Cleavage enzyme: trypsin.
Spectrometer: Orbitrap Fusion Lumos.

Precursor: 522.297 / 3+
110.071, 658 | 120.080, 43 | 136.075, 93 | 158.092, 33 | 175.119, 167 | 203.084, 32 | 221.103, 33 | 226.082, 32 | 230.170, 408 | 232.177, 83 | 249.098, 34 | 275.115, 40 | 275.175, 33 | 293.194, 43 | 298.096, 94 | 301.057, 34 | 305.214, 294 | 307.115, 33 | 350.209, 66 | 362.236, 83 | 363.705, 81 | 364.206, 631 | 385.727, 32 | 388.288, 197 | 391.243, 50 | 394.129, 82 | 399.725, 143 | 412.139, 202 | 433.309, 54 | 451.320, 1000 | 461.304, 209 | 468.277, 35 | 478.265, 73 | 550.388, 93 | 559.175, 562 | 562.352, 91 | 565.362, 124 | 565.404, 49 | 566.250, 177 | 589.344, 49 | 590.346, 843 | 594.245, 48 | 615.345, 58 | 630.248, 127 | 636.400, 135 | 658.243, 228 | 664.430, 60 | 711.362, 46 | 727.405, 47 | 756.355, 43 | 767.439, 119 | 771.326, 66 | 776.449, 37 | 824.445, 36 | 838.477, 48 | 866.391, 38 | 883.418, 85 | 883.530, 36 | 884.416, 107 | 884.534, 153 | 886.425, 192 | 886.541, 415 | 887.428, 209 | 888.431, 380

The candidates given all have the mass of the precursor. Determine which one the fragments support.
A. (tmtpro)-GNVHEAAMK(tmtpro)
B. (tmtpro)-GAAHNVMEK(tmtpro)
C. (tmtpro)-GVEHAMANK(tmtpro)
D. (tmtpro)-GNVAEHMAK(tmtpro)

Candidate C.

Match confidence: almost certain
Peaks accounted for: 110.071: imm. H, 203.084: AM internal, 305.214: tag ion, 362.236: b1, 364.206: b4²⁺, 399.725: b5²⁺, 433.309: a2, 451.320: y1, 461.304: b2, 562.352: a3, 565.362: y2, 590.346: b3, 636.400: y3, 727.405: b4, 767.439: y4, 838.477: y5